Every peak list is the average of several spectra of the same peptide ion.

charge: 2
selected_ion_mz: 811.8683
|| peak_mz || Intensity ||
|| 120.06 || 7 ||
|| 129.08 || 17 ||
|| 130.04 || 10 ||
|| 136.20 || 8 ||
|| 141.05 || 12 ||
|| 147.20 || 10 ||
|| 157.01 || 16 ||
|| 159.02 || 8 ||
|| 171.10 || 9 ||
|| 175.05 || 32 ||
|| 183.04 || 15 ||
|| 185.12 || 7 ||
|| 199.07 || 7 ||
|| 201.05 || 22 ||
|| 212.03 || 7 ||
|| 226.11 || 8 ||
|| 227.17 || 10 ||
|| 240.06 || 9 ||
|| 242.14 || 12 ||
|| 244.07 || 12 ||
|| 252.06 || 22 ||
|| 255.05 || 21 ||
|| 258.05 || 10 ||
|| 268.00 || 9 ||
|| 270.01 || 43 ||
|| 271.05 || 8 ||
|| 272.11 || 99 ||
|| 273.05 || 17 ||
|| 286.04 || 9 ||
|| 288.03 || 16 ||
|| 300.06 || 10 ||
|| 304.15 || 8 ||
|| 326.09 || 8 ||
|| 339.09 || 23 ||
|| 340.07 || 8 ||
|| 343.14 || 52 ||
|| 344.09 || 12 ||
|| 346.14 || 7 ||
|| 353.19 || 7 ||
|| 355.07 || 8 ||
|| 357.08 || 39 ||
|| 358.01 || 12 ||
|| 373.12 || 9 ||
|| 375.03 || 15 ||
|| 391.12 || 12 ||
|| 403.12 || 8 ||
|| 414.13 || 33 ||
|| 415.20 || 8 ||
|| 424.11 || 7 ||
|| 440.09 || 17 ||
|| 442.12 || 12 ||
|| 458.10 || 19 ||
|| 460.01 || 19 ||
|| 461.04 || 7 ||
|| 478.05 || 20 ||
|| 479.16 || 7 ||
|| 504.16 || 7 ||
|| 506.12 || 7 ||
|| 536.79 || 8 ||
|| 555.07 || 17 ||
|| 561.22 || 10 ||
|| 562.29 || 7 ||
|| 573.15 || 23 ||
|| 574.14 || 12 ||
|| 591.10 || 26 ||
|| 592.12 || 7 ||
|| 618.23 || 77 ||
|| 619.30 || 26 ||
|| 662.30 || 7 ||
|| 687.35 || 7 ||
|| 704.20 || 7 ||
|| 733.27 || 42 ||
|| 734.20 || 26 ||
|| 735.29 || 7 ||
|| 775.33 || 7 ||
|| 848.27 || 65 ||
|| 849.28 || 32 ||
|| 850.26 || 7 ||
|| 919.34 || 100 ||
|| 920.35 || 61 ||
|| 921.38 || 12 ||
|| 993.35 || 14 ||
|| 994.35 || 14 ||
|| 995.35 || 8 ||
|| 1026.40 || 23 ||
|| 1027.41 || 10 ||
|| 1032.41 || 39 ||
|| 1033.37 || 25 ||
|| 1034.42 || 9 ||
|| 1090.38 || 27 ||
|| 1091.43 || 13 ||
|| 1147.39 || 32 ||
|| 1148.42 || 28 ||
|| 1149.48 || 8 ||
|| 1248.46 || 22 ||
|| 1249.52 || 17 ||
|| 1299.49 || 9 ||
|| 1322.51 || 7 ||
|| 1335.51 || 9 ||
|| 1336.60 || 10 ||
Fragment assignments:
ion	m/z
y1 +R	175.05
y2 +P	272.11
y3 +A	343.14
y4 +A	414.13
y5 +F	561.22
y6 +G	618.23
y7 +D	733.27
y8 +D	848.27
y9 +A	919.34
y10 +L	1032.41
y11 +D	1147.39
y12 +T	1248.46
y13 +S	1335.51
b2 +[+42.0106]-AS	201.05
b3 +S	288.03
b4 +S	375.03
b6 +TD	591.10
b7 +L	704.20
b8 +A	775.33
y1-18	157.01
y2-17	255.05
y3-17	326.09
b2-18	183.04
b3-18	270.01
b4-18	357.08
b5-18	458.10
b6-18	573.15
imm. F	120.06
b4-18 iso1	358.01
y4 iso1	415.20
b6 iso1	592.12
y6 iso1	619.30
y7 iso1	734.20
y8 iso1	849.28
y9 iso1	920.35
y10 iso1	1033.37
y11 iso1	1148.42
y12 iso1	1249.52
Putative peptide: [+42.0106]-ASSSTDLADDGFAAPR (secure, 99%)
Modifications: acetylation on the N-terminus
Formula: C67H103N19O28
Calculated monoisotopic mass: 1621.7220 Da
Intensity explained: 63%
Order not fixed by the main ion series: A1-S2

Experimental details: Sample species: Zea mays. Peptides were fragmented with HCD. Low-resolution MS/MS; allow 0.5 m/z on fragment masses.